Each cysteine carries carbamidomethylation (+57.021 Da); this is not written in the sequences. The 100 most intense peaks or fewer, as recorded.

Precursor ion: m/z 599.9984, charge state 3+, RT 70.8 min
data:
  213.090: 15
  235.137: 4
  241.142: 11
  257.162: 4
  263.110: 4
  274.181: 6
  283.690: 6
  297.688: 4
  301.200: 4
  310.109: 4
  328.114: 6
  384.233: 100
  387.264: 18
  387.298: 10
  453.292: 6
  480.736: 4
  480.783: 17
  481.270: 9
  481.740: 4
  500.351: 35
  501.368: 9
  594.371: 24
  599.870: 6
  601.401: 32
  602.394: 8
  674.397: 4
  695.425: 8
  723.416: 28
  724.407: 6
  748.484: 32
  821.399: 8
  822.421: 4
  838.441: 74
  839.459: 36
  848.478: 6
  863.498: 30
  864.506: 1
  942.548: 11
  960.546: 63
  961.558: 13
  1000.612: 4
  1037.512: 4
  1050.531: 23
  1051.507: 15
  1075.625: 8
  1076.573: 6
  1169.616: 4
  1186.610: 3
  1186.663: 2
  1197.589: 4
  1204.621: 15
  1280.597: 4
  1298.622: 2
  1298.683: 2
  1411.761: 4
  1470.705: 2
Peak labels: 387.264 y3 +IVR | 500.351 y4 +L | 301.200 y5++ +T | 748.484 y6 +F | 863.498 y7 +D | 960.546 y8 +P | 480.783 y8++ | 1204.621 y10 +ED | 384.233 b3 +RLN | 594.371 b5 +PL | 297.688 b5++ | 723.416 b6 +E | 838.441 b7 +D | 1050.531 b9 +PD | 1197.589 b10 +F | 1298.622 b11 +T | 257.162 y2-NH3 | 942.548 y8-H2O | 1186.610 y10-H2O | 821.399 b7-NH3 | 328.114 internal DPD | 864.506 y7 iso1 | 961.558 y8 iso1
Candidate peptides:
  RLNPLEDPDFTLIVR [almost certain]
Elemental formula: C81H132N22O24; Monoisotopic mass: 1796.9785 Da; Matched intensity: 66%; Cleavages seen: 9 of 14; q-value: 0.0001

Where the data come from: Sample source (organism): Oncorhynchus mykiss. Conditions of this sample: material: posterior intestinal mucosa; treatment: mock exposure (sterile tryptic soya broth); time: 3 days post exposure; extract: FASP tryptic digest. For digestion, trypsin was used. Measured on TripleTOF 5600.